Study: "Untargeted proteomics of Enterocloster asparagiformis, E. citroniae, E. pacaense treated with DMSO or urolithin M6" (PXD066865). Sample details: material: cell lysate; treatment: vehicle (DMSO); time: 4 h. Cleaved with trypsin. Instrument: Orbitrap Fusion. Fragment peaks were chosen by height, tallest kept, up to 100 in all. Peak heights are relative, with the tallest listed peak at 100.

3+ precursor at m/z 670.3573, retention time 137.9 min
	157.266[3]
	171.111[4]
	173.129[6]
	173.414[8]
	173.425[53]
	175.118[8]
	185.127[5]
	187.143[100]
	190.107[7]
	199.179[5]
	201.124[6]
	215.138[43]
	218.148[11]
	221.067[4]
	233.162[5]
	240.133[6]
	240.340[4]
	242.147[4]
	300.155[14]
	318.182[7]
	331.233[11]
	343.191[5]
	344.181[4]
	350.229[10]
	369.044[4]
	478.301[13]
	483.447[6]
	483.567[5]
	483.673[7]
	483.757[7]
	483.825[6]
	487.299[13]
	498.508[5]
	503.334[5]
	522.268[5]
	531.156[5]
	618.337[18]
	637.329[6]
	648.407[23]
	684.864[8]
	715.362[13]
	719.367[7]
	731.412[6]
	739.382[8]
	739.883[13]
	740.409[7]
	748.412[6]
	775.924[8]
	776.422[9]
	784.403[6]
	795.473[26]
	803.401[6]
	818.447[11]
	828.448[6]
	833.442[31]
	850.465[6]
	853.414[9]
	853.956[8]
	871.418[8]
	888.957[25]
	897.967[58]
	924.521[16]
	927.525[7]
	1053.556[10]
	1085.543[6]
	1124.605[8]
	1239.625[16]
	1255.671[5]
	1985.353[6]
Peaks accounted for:
218.148 y2
331.233 y3
478.301 y4
648.407 y6
795.473 y7
924.521 y8
1053.556 y9
1124.605 y10
1239.625 y11
833.442 y15^2
897.967 y16^2
215.138 b2
344.181 b3
1085.543 b10
201.124 y2-17
739.382 y13-18^2
739.883 y13-17^2
888.957 y16-18^2
187.143 a2
171.111 int(GL)
185.127 int(LA)
242.147 int(LQ)
300.155 int(LEG)
318.182 int(FGL)
Proposed peptide: TLEGLQKDAEEFGLFLAK - 99%
Modifications: none
Chemical formula: C92H145N21O29
Monoisotopic mass: 2008.0517 Da
Bonds covered: 11 of 17
Protein match: 2Fe-2S iron-sulfur cluster-binding domain protein (CLOSTASPAR_05273, C0D7M6)
Protein's organism: [Clostridium] asparagiforme
Residues the ladder does not order: T1-L2, G4-K7, G13-L14, A17-K18